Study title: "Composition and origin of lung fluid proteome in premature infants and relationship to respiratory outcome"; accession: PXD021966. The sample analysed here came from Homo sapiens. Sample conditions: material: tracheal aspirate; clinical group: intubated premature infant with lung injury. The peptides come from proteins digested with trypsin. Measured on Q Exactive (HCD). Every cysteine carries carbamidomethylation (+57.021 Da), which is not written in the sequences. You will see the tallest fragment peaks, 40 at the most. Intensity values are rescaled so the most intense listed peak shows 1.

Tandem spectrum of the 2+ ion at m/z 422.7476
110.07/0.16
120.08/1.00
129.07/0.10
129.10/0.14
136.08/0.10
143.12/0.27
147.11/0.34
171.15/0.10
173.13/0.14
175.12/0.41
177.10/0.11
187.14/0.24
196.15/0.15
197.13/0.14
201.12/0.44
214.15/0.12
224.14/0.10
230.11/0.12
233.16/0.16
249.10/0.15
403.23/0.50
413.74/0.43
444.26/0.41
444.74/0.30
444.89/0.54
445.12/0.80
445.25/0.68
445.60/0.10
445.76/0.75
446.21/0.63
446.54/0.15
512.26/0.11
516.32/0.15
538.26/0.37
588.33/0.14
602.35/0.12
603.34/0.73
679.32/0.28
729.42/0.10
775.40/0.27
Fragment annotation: 175.12 = y1 | 214.15 = a2 | 224.14 = b2-18 | 403.23 = y3 | 413.74 = precursor-18(2+) | 516.32 = y4 | 603.34 = y5
Peptide call: QLSLLDR (confident)
PTMs: none; Elemental formula: C36H65N11O12; Monoisotopic mass: 843.4814 Da; Mass error: -0.9 ppm; Intensity explained: 20%; Backbone bonds with an ion: 4 of 6; Protein's organism: Homo sapiens; Observed mass: 843.481 Da; Termini: one end was not made by the enzyme; Order not fixed by the main ion series: Q1-L2, L5-D6